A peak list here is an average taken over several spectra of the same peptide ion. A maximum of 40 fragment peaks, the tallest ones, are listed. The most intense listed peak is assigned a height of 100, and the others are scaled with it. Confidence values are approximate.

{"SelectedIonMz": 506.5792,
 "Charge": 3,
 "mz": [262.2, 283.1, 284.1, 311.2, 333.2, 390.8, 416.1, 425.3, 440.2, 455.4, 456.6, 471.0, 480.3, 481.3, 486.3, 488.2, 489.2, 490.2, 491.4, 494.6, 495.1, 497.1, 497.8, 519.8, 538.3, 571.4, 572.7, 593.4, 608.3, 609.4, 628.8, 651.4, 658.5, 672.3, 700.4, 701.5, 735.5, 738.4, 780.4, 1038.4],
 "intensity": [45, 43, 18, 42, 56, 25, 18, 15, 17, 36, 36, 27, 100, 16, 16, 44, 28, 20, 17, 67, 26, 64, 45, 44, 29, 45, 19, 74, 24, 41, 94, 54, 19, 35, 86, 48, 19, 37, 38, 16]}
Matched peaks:
262.2,y2 +SR
333.2,y3 +A
480.3,y4 +F
609.4,y5 +E
738.4,y6 +E
538.3,b5
651.4,b6 +I
780.4,b7 +E
390.8,b7++
455.4,b8++ +E
1038.4,b9 +E
519.8,b9++
593.4,b10++ +F
628.8,b11++ +A
672.3,b12++ +S
425.3,y7-H2O++
481.3,y4 13C
Match: HLASEIEEEFASR
Assignment confidence: 0.99
Lower-ranked matches: none close
Molecular formula: C65H100N18O24 | Calculated mass: 1516.7158 Da | Explained intensity: 49% | Taxon: Schizosaccharomyces pombe

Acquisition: The sample derives from Schizosaccharomyces pombe. The method of fragmentation was CID. The fragment scans are low resolution (about ±0.5 m/z).